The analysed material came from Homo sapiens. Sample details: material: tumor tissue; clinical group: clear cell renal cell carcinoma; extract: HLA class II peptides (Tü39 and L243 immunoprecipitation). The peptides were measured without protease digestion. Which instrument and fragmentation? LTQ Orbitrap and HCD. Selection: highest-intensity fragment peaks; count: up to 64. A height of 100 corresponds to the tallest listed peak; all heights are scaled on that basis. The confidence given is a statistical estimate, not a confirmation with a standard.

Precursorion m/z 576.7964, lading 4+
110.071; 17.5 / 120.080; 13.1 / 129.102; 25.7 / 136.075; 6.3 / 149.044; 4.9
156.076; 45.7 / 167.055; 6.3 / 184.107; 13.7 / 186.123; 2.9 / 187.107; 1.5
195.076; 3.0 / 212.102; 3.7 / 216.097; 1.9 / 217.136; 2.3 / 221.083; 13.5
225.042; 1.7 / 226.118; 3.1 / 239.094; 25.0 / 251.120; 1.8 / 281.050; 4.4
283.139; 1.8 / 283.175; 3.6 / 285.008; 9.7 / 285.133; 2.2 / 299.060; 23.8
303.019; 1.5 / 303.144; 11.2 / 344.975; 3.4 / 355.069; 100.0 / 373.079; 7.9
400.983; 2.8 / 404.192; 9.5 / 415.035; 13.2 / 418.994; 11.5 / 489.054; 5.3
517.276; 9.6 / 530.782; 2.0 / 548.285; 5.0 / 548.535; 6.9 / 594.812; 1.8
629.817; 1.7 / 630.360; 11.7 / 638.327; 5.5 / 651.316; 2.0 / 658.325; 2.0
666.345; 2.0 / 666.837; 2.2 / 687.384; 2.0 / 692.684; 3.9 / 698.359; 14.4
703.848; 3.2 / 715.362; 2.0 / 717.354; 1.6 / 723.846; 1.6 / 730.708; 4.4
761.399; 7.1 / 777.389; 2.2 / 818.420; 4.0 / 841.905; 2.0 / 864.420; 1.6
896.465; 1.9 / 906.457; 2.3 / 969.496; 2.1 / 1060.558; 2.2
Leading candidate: NPPGKKEFMSQGNKMLLTFH (99%)
Calculated mass: 2303.1555 Da
Intensity explained: 40%
Bond coverage: 15 of 19
Organism: Homo sapiens
Observed mass: 2303.156 Da
Peak annotations:
110.071 Imm-H
120.080 Imm-F
156.076 y1
184.107 a2
195.076 b2-17
212.102 b2
283.175 PGK internal
285.133 y2-18
303.144 y2
404.192 y3
517.276 y4
530.782 y9(2+)
548.285 y19(4+)
548.535 y19(4+) 13C
594.812 y10(2+)
629.817 y11-17(2+)
630.360 y5
638.327 y11(2+)
651.316 b12(2+)
687.384 PGKKEF internal
698.359 y18(3+)
703.848 y12(2+)
730.708 y19(3+)
761.399 y6
777.389 y13(2+)
841.905 y14(2+)
1060.558 y9